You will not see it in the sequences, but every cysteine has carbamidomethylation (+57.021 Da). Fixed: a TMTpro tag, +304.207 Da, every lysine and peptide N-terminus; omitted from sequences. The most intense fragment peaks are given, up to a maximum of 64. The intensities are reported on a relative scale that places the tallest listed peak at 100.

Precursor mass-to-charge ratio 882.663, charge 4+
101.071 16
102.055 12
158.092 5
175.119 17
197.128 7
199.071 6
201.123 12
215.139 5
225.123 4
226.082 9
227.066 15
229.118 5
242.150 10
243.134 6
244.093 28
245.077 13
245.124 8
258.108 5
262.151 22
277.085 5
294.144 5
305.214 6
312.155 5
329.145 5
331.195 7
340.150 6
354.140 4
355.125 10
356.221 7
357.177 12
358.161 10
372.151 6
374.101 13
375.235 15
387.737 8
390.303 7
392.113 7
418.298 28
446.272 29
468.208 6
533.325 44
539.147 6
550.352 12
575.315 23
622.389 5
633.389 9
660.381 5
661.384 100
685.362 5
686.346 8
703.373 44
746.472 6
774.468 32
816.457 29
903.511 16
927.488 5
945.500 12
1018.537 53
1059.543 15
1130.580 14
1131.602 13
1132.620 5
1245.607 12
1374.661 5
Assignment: IDQIEDLQDQLEDM(ox)M(ox)EDANEIQEALSR - 99%
PTMs: oxidation on M14 and oxidation on M15
Molecular formula: C138[13C]7H236N36[15N]2O59S2
Theoretical neutral mass: 3526.6252 Da
Share of listed intensity explained: 87%
Cleavages seen: 18 of 26
Taxon: Homo sapiens
Order taken from the database: L7-M15
Peak labels: {"imm. Q": 101.071, "imm. E": 102.055, "y1-NH3": 158.092, "y1": 175.119, "internal LS": 201.123, "internal IE-CO": 215.139, "internal IE-H2O": 225.123, "internal ED-H2O": 227.066, "internal DL": 229.118, "internal QI": 242.150, "internal IE": 243.134, "internal DQ": 244.093, "internal ED": 245.077, "y2-NH3": 245.124, "internal QE": 258.108, "y2": 262.151, "internal M(ox)E": 277.085, "intact tag": 305.214, "internal QEA": 329.145, "internal IED-H2O": 340.150, "internal DQI": 357.177, "internal IED": 358.161, "internal QDQ": 372.151, "internal EDM(ox)-H2O": 374.101, "y3": 375.235, "a1": 390.303, "internal EDM(ox)": 392.113, "b1": 418.298, "y4": 446.272, "b2": 533.325, "internal EDM(ox)M(ox)": 539.147, "y5": 575.315, "a3": 633.389, "b3": 661.384, "y6-H2O": 685.362, "y6-NH3": 686.346, "y6": 703.373, "a4": 746.472, "b4": 774.468, "y7": 816.457, "b5": 903.511, "y8-H2O": 927.488, "y8": 945.500, "b6": 1018.537, "y9": 1059.543, "y10": 1130.580, "y11": 1245.607, "y12": 1374.661}

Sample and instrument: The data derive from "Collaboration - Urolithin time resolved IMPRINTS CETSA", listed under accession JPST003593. This sample is of Homo sapiens origin. HEK293 cells treated, heat-challenged (IMPRINTS-CETSA), soluble proteins digested, TMT16-labelled, pooled and fractionated offline; fractions analysed by LC-MS/MS on a Q Exactive. Conditions of this sample: strain: HEK293; material: cells; fraction: 2. The digest was prepared with trypsin. Instrument: Q Exactive, HCD.